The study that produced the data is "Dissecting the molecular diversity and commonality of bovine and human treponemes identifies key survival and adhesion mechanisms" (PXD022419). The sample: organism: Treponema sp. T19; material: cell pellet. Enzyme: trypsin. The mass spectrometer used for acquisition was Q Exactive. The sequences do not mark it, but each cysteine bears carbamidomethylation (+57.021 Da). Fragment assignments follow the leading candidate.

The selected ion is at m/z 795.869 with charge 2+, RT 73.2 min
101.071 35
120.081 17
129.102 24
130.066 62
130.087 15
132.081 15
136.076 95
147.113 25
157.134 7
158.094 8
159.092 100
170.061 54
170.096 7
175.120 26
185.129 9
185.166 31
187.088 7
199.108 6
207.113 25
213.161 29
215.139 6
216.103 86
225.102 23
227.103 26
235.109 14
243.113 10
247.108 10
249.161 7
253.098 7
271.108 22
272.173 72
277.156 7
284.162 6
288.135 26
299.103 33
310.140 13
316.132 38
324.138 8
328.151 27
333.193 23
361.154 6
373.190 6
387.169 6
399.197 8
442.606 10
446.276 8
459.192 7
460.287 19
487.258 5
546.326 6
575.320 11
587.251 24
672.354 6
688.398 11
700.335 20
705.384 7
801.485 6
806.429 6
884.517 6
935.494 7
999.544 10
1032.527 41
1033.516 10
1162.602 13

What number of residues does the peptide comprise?
It has 13 residues.

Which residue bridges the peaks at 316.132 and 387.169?
The peaks are 71.037 apart, matching alanine (A) with residue mass 71.037.

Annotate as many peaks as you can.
{"y1": 147.11, "y2": 333.19, "y3": 446.28, "y5": 705.38, "y6": 806.43, "y8": 1032.53, "b2": 316.13, "b3": 387.17, "y1-H2O": 129.10, "y1-NH3": 130.09, "a2": 288.14, "PET-H2O internal": 310.14, "PET internal": 328.15, "TMQ internal": 361.15, "MQL internal": 373.19, "PETM internal": 459.19, "PETMQ internal": 587.25, "PETMQL internal": 700.34, "Imm-Q": 101.07, "Imm-W": 159.09}

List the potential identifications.
WEAGDPETMQLWK 99%

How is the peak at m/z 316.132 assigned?
Ion: b2. m/z: 316.132. Corresponds to the first 2 residues (WE), charge 1+.

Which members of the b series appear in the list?
b2 and b3.

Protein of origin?
Arginine--tRNA ligase (argS, A0AA87TEW0, Treponema medium), residues 231 to 243.

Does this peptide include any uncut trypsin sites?
Missed sites: 0.